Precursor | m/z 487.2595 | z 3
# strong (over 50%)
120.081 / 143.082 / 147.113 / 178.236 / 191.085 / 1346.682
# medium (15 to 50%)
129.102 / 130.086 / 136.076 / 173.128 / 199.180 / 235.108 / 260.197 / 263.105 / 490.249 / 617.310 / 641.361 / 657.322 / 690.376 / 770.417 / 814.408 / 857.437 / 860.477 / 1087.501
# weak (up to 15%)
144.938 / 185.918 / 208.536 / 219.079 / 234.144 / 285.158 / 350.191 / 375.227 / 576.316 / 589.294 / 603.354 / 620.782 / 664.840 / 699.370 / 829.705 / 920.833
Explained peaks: 147.11 y1, 260.20 y2, 375.23 y3, 490.25 y4, 690.38 y6, 617.31 y10^2+, 1346.68 y11, 641.36 b5, 770.42 b6, 857.44 b7, 657.32 b11^2+, 129.10 y1-H2O, 130.09 y1-NH3, 664.84 y11-H2O^2+, 199.18 a2
Plausible peptides:
- LLREEESLDN(deam)IK - confident, 99%
PTMs: deamidation on N10 | Chemical formula: C62H106N16O24 | Matched intensity: 41% | Bond coverage: 9 of 11 | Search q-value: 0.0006 | Order not shown by the fragments: R3-E5

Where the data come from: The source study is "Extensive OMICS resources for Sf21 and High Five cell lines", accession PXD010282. The study covers Spodoptera frugiperda and Trichoplusia ni. Sample details: strain: High Five; material: cells; extract: tryptic peptides, high pH reversed-phase prefractionated; method: MaxQuant Andromeda peak list, HCD FTMS. Digestion: trypsin. Where isotope peaks gave a fragment's charge, it was converted to its singly charged m/z.